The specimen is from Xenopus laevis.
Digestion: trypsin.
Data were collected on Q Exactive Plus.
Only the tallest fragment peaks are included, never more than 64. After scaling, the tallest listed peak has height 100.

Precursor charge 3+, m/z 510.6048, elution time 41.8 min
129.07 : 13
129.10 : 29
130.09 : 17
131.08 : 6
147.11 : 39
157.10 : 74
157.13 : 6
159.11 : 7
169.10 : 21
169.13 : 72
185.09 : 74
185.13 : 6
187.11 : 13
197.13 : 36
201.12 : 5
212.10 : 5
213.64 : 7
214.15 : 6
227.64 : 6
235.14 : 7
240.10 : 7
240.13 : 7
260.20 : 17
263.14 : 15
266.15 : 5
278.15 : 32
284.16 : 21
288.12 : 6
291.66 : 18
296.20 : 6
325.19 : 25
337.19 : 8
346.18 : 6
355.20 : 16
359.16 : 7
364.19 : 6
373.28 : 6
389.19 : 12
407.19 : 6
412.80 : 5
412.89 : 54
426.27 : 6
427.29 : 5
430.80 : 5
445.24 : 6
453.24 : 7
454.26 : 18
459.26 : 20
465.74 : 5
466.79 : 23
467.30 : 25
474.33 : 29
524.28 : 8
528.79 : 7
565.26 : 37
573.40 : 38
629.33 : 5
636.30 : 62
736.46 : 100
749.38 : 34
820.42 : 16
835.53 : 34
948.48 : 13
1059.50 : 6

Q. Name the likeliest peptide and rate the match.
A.
#1 VSAPVQQALASAEMK | 98%

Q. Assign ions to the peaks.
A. 129.10 [y1-H2O+], 130.09 [y1-NH3+], 147.11 [y1+], 159.11 [a2+], 169.10 [b2-H2O+], 187.11 [b2+], 240.13 [b3-H2O+], 278.15 [y2+], 288.12 [internal-SAE], 325.19 [internal-PVQ], 337.19 [b4-H2O+], 355.20 [b4+], 359.16 [internal-ASAE], 389.19 [y3-H2O+], 407.19 [y3+], 453.24 [internal-PVQQ], 454.26 [b5+], 465.74 [y9-H2O++], 524.28 [internal-PVQQA], 565.26 [y5+], 636.30 [y6+], 749.38 [y7+], 820.42 [y8+], 948.48 [y9+], 1059.50 [y10-NH3+]
Looks chimeric with: SPVYVTILK (2+, m/z 510.31): 185.09 [b2+], 260.20 [y2+], 284.16 [b3+], 373.28 [y3+], 474.33 [y4+], 736.46 [y6+], 835.53 [y7+]